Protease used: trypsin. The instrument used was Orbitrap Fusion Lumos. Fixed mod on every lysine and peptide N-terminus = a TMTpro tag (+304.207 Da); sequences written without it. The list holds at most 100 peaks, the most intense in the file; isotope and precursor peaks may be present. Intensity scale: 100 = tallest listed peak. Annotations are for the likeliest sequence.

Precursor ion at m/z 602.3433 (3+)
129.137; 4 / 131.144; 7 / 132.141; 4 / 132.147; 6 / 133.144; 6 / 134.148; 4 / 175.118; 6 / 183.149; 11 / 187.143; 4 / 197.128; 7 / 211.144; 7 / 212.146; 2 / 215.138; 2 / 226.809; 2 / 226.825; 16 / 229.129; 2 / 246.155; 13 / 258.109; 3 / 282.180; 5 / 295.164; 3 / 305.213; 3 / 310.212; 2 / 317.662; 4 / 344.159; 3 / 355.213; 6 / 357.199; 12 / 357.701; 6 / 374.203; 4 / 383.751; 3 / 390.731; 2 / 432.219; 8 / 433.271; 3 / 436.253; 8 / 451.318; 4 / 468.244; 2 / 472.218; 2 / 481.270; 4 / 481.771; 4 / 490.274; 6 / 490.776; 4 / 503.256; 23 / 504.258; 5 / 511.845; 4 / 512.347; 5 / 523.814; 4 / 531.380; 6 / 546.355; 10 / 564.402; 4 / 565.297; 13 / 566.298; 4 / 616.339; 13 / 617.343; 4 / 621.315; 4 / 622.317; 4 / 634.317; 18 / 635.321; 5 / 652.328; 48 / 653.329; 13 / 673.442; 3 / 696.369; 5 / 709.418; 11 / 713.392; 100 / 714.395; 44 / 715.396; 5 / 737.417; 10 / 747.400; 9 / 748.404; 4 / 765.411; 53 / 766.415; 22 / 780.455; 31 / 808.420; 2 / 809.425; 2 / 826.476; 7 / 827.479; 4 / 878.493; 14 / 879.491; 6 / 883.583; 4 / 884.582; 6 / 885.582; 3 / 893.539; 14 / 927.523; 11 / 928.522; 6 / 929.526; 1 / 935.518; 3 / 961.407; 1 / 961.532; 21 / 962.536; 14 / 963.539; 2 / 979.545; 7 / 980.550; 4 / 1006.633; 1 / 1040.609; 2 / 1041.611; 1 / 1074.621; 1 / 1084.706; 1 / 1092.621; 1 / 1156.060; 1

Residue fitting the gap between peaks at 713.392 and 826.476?
Subtraction gives 113.084, which matches the residue mass of leucine or isoleucine (L/I) (113.084).

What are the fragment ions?
ion	m/z
reporter	129.137
reporter	131.144
reporter	132.141
reporter	132.147
reporter	133.144
reporter	134.148
y1	175.118
int. LP-CO	183.149
int. LT-CO	187.143
int. LT-H2O	197.128
int. LP	211.144
int. LP isotope	212.146
int. LT	215.138
y2-NH3	229.129
y2	246.155
int. AGE	258.109
int. PLA	282.180
tag ion	305.213
y7 2+	357.199
y7 2+ isotope	357.701
y4	432.219
b1	436.253
int. PLAGE	468.244
y5	503.256
y5 isotope	504.258
b2	565.297
b2 isotope	566.298
y6	616.339
y6 isotope	617.343
b3-H2O	634.317
b3-H2O isotope	635.321
b3	652.328
b3 isotope	653.329
y7-NH3	696.369
y7	713.392
y7 isotope	714.395
y7 2nd isotope	715.396
a4	737.417
b4-H2O	747.400
b4-H2O isotope	748.404
b4	765.411
b4 isotope	766.415
y8	826.476
y8 isotope	827.479
b5	878.493
b5 isotope	879.491
y9	927.523
y9 isotope	928.522
y9 2nd isotope	929.526
b6-H2O	961.532
b6-H2O isotope	962.536
b6-H2O 2nd isotope	963.539
b6	979.545
b6 isotope	980.550
y10	1040.609
y10 isotope	1041.611
b7-H2O	1074.621
b7	1092.621

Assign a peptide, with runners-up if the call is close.
1. MESLLTLPLAGEAR, probability 99%

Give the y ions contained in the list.
y1, y2, y4, y5, y6, y7, y8, y9 and y10.

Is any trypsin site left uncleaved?
There are none.

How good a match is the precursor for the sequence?
Against the calculated m/z of 602.3436, the error is -0.5 ppm.

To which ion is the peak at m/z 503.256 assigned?
The identity of the m/z 503.256 peak is y5: the last 5 residues (AGEAR), charge 1+.